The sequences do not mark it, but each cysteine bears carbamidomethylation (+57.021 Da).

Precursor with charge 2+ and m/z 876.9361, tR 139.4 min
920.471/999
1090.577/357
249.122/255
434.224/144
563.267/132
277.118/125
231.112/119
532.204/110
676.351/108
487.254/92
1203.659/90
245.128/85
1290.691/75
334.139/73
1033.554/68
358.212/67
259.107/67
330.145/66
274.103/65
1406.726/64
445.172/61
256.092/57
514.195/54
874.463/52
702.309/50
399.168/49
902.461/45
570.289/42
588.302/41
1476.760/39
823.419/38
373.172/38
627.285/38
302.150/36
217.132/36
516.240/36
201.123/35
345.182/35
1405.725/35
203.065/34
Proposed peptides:
1. EFADSLGIPFLETS[+27.9949]AK (65%)
2. EFADSLGIPFLET[+27.9949]SAK (25%)
Measured neutral mass: 1751.858 Da
Ions assigned (top candidate):
920.471/999 (y8)
1090.577/357 (y10)
249.122/255 (a2)
434.224/144 (y4)
563.267/132 (y5)
277.118/125 (b2)
231.112/119 (unassigned)
532.204/110 (b5-H2O)
676.351/108 (y6)
487.254/92 (internal-PFLE)
1203.659/90 (y11)
245.128/85 (internal-PF)
1290.691/75 (y12)
334.139/73 (internal-FAD)
1033.554/68 (y9)
358.212/67 (internal-IPF)
259.107/67 (b2-H2O)
330.145/66 (b3-H2O)
274.103/65 (internal-ADS)
1406.726/64 (unassigned)
445.172/61 (b4-H2O)
256.092/57 (internal-ADS-H2O)
514.195/54 (unassigned)
874.463/52 (unassigned)
702.309/50 (b7-H2O)
399.168/49 (unassigned)
902.461/45 (y8-H2O)
570.289/42 (unassigned)
588.302/41 (internal-PFLET)
1476.760/39 (y14)
823.419/38 (y7)
373.172/38 (internal-DSLG)
627.285/38 (unassigned)
302.150/36 (unassigned)
217.132/36 (internal-PF-CO)
516.240/36 (unassigned)
201.123/35 (y2-NH3)
345.182/35 (unassigned)
1405.725/35 (y13)
203.065/34 (internal-DS)

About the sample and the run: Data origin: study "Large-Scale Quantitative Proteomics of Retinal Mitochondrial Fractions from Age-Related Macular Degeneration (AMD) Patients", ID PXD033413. Sample organism: Homo sapiens. Sample details: material: retinal pigment epithelium, organelle-enriched fraction; clinical group: early AMD (Minnesota Grading System stage 2). Protease: trypsin. Source instrument: Orbitrap Fusion Lumos.